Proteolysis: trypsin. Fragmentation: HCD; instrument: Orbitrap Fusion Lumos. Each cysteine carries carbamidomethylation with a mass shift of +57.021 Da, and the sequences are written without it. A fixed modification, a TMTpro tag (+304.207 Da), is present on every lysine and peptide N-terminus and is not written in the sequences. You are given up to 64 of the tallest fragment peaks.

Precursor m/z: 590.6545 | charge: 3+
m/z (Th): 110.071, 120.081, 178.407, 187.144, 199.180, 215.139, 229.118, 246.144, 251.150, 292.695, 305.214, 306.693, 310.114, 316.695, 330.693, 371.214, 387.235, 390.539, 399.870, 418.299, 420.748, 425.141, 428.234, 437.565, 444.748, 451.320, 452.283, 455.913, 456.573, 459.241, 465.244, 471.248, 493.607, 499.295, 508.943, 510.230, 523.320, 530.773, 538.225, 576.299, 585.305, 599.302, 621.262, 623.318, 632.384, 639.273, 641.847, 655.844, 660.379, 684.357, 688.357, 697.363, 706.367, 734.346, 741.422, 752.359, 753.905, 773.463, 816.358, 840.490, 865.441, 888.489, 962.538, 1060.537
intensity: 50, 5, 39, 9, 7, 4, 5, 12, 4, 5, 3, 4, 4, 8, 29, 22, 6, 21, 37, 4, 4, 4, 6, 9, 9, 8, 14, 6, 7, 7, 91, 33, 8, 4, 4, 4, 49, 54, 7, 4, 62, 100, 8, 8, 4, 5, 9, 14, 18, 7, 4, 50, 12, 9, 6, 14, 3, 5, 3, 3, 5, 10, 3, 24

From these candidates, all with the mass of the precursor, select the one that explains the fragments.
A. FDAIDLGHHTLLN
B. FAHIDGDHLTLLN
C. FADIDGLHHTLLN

B, which is FAHIDGDHLTLLN. Count the b and y ions that match: 4 for A, 14 for B and 5 for C.

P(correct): 99%
Assignments: 110.07 [Imm-H], 120.08 [Imm-F], 187.14 [int LT-CO], 215.14 [int LT], 229.12 [y2-NH3], 246.14 [y2], 251.15 [int HI], 305.21 [whole tag], 310.11 [int GDH], 330.69 [b3++], 387.24 [b4++], 425.14 [int DGDH], 444.75 [b5++], 452.28 [b1], 523.32 [b2], 530.77 [b7++], 599.30 [b8++], 632.38 [a3], 655.84 [b9++], 660.38 [b3], 697.36 [b10-H2O++], 706.37 [b10++], 753.91 [b11-H2O++], 773.46 [b4], 865.44 [y8-NH3], 888.49 [b5], 1060.54 [b7]